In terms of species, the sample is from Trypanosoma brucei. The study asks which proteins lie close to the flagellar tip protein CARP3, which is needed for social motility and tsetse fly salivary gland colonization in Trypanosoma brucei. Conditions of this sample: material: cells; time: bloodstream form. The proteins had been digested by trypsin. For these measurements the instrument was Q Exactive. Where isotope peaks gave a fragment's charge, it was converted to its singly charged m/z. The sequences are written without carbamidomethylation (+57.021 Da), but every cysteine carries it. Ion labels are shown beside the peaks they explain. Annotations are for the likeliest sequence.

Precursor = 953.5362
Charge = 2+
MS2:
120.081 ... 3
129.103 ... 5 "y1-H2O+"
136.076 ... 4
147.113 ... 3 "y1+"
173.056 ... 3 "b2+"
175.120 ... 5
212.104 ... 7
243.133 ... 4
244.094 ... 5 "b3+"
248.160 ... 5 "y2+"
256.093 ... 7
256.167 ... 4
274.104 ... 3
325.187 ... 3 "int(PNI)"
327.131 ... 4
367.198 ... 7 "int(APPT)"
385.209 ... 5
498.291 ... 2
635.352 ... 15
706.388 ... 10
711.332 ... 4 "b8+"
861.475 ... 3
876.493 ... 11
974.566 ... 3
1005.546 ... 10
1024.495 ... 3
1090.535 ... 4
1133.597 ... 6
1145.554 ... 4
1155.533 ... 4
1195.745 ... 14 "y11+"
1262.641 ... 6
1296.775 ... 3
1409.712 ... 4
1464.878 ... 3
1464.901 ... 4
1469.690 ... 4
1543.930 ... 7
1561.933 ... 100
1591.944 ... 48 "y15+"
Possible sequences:
1) DGAAPPTTPNIAVLLQVTK - very likely, 90%
Modified residues: none; Elemental formula: C85H144N22O27; Measured neutral mass: 1905.058 Da